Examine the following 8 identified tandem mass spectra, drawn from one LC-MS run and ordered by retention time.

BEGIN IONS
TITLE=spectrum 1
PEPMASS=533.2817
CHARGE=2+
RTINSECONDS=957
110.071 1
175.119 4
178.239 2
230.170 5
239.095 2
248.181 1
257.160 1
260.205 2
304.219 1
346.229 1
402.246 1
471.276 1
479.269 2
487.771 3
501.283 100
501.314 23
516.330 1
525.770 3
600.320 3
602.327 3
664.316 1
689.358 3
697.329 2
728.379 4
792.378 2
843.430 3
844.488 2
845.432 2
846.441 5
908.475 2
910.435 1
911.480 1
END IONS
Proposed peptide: (+229.16)-M(+15.99)SAEQVR (prob. 90%)
Monoisotopic mass: 1064.5487 Da | Bond coverage: 5 of 6
Explained peaks:
prec-CH4SO++: 501.283
intact tag: 230.170
b5-CH4SO+: 728.379
y1+: 175.119
y6+: 689.358
b4-CH4SO+: 600.320
y5+: 602.327
b5+: 792.378
y3+: 402.246
b4+: 664.316
b3-CH4SO+: 471.276
y2-NH3+: 257.160

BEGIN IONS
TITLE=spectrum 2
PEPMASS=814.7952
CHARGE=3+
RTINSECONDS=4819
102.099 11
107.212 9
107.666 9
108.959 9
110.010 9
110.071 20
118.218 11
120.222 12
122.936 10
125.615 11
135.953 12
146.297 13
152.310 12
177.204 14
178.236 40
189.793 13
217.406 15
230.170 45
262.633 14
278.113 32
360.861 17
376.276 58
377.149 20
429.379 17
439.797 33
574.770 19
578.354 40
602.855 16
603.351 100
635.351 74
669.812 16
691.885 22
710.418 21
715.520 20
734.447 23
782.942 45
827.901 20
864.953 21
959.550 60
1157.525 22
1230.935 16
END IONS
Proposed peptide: (+229.16)-K(+229.16)GVYM(+15.99)TDITPQGVAMK(+229.16) (prob. 90%)
Monoisotopic mass: 2441.3631 Da | Bond coverage: 6 of 15
Explained peaks:
b7++: 635.351
y7+: 959.550
y1+: 376.276
intact tag: 230.170
y3+: 578.354
y5+: 734.447
b8++: 691.885
a3+: 715.520

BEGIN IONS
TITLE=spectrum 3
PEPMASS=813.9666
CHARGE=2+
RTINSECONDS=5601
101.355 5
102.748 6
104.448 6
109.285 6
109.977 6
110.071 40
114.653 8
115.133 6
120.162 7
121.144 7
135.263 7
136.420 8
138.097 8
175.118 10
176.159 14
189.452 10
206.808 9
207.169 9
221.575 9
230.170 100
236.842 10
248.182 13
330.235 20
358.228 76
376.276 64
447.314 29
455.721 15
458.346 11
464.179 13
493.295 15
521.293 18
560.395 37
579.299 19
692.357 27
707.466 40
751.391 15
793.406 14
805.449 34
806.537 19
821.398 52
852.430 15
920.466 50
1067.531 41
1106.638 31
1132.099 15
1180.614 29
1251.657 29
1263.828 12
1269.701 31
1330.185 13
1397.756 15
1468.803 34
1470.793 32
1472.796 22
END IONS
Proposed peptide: (+229.16)-QYGNEVFLAK(+229.16) (prob. 99%)
Monoisotopic mass: 1625.9183 Da | Bond coverage: 8 of 9
Explained peaks:
intact tag: 230.170
b1+: 358.228
y1+: 376.276
b5+: 821.398
b6+: 920.466
b7+: 1067.531
y4+: 707.466
y3+: 560.395
prec-NH3++: 805.449
y9+: 1269.701
y8+: 1106.638
b9+: 1251.657
y2+: 447.314
b8+: 1180.614
b4+: 692.357
a1+: 330.235
y5+: 806.537
b2+: 521.293
a2+: 493.295
a5+: 793.406
int(YGNE): 464.179

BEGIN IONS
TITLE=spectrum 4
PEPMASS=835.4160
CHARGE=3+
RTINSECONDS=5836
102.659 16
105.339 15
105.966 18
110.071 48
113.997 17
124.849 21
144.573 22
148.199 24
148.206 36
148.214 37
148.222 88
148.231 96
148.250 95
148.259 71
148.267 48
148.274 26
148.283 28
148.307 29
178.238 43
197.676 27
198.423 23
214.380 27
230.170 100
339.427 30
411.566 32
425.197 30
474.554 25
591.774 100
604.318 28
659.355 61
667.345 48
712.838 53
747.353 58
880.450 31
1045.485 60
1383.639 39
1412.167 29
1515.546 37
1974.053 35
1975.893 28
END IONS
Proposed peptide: (+229.16)-ISNDC(+57.02)PEHLESINVMC(+57.02)K(+229.16) (prob. 90%)
Monoisotopic mass: 2503.2275 Da | Bond coverage: 6 of 16
Explained peaks:
b8++: 591.774
intact tag: 230.170
b4+: 659.355
b7+: 1045.485
b11-H2O++: 747.353
b10++: 712.838
Imm-H: 110.071
y3+: 667.345
y5+: 880.450

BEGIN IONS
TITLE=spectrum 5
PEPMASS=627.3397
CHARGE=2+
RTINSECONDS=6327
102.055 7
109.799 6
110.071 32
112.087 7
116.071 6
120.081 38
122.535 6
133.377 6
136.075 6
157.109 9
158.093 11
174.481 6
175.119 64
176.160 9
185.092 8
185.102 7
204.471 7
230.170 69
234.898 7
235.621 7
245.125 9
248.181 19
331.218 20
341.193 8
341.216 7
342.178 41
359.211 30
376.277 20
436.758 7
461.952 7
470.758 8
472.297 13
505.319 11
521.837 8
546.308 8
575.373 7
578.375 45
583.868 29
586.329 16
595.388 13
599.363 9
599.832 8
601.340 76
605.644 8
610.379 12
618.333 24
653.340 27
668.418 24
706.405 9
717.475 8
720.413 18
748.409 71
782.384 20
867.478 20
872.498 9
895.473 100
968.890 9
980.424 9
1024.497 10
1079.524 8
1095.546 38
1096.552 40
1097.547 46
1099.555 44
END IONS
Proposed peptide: (+229.16)-EIEFFPSR (prob. 99%)
Monoisotopic mass: 1252.6655 Da | Bond coverage: 6 of 7
Explained peaks:
b5+: 895.473
b3+: 601.340
b4+: 748.409
intact tag: 230.170
y1+: 175.119
y3-NH3+: 342.178
Imm-F: 120.081
b1+: 359.211
y5+: 653.340
prec-H2O++: 618.333
a1+: 331.218
y6+: 782.384
a5+: 867.478
a4+: 720.413
b2+: 472.297
y1-NH3+: 158.093
y1-H2O+: 157.109
y2-NH3+: 245.125
int(PS): 185.092
y3-H2O+: 341.193
Imm-E: 102.055
Imm-R-NH3: 112.087

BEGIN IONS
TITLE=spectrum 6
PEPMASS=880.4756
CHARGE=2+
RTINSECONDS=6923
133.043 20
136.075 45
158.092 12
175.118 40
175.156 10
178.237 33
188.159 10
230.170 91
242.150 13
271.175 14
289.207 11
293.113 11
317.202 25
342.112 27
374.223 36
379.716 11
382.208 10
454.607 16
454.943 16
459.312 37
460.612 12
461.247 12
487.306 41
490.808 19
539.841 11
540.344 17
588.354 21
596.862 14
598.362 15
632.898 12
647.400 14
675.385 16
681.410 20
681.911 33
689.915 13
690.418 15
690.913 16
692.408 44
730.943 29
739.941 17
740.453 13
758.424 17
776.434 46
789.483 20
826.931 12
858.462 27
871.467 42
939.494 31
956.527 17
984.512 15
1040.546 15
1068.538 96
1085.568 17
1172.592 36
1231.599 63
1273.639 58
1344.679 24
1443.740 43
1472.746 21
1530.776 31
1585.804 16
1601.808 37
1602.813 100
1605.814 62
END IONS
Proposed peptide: (+229.16)-SGITSTYEYLQLR (prob. 99%)
Monoisotopic mass: 1758.9355 Da | Bond coverage: 12 of 12
Explained peaks:
b8+: 1068.538
intact tag: 230.170
b9+: 1231.599
y10+: 1273.639
b6+: 776.434
Imm-Y: 136.075
y5+: 692.408
y12+: 1443.740
prec-H2O++: 871.467
b3+: 487.306
y1+: 175.118
a3+: 459.312
b2+: 374.223
y9+: 1172.592
b7+: 939.494
b1+: 317.202
b10+: 1344.679
b4+: 588.354
b11+: 1472.746
b6-H2O+: 758.424
y8+: 1085.568
b5+: 675.385
y7+: 984.512
a8+: 1040.546
y2-NH3+: 271.175
int(LQ): 242.150
y1-NH3+: 158.092
int(YE): 293.113
a1+: 289.207

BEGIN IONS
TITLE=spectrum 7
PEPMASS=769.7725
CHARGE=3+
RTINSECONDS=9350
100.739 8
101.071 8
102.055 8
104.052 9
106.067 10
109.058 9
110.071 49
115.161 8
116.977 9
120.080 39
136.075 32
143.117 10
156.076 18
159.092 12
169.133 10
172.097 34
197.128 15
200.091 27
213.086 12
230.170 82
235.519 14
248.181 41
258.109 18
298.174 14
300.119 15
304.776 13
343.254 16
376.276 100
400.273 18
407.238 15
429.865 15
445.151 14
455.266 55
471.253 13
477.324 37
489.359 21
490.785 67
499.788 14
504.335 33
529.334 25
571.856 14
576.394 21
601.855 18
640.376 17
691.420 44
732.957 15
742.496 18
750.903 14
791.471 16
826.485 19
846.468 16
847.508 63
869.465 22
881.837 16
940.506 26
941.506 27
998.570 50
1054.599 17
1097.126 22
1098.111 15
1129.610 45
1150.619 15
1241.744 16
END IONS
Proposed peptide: (+229.16)-LPGISETAMIFAGVDVTK(+229.16) (prob. 99%)
Monoisotopic mass: 2306.2962 Da | Bond coverage: 9 of 17
Explained peaks:
y1+: 376.276
intact tag: 230.170
y6+: 847.508
b8+: 998.570
b9+: 1129.610
y4+: 691.420
Imm-F: 120.080
y2+: 477.324
y3+: 576.394
b6+: 826.485
b1+: 343.254
Imm-M: 104.052
Imm-E: 102.055

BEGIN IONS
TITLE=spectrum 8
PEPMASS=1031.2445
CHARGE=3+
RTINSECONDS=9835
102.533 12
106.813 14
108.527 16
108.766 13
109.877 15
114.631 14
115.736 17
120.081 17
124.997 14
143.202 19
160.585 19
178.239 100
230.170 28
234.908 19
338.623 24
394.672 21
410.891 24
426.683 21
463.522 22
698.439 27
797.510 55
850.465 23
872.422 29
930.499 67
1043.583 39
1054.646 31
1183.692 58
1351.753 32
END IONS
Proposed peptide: (+229.16)-LLNQVLGSEPAPVSAETLLSQAVEQLR (prob. 90%)
Monoisotopic mass: 3090.7128 Da | Bond coverage: 6 of 26
Explained peaks:
y8+: 930.499
b9+: 1183.692
b5+: 797.510
y9+: 1043.583
b8+: 1054.646
intact tag: 230.170
b4+: 698.439

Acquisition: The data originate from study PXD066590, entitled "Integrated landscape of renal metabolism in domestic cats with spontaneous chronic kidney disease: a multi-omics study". Material from Felis catus was analysed. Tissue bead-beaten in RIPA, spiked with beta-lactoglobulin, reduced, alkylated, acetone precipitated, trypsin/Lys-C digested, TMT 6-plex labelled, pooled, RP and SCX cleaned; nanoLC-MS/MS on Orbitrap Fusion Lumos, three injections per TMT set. Recorded for this sample: material: kidney medulla. enzyme=trypsin. The instrument in this experiment was Orbitrap Fusion Lumos.